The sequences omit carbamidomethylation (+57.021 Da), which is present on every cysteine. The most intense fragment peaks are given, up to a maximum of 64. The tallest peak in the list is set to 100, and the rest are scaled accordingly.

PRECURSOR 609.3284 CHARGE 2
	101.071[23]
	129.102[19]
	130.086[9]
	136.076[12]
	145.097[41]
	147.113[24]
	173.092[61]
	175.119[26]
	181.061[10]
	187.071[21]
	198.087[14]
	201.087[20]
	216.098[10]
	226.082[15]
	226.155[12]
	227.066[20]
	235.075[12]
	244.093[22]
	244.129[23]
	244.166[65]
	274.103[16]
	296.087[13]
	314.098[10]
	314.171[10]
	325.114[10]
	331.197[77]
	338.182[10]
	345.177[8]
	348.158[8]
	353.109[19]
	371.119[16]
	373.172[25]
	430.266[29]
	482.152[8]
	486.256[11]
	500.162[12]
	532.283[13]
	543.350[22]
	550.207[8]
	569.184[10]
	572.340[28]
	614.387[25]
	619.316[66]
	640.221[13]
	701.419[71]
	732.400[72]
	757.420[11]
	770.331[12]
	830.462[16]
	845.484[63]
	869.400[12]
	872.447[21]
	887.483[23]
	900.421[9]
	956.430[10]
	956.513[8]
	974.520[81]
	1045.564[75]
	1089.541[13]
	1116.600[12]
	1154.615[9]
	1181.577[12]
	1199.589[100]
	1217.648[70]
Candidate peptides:
* TAAELLSNKDR | 99%
Formula: C50H88N16O19; Calculated mass: 1216.6412 Da; Mass error: +0.9 ppm; Matched intensity: 41%; Order taken from the database: N8-D10
Assignments:
| m/z | ion |
|---|---|
| 145.097 | a2 |
| 173.092 | b2 |
| 175.119 | y1 |
| 244.129 | b3 |
| 314.171 | int. AEL |
| 345.177 | a4 |
| 373.172 | b4 |
| 486.256 | b5 |
| 532.283 | y4 |
| 619.316 | y5 |
| 732.400 | y6 |
| 845.484 | y7 |
| 956.513 | y8-H2O |
| 974.520 | y8 |
| 1045.564 | y9 |
| 1116.600 | y10 |
| 1217.648 | prec |

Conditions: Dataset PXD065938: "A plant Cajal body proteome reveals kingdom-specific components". Taxonomy: Nicotiana benthamiana. Sample details: material: leaf; extract: streptavidin-enriched biotinylated proteins; treatment: biotin labelling; method: Q Exactive HF, top7; pooled peak list. Enzyme used for proteolysis: trypsin. Multiply charged fragments may be listed at their singly charged m/z, since the data were charge-deconvoluted.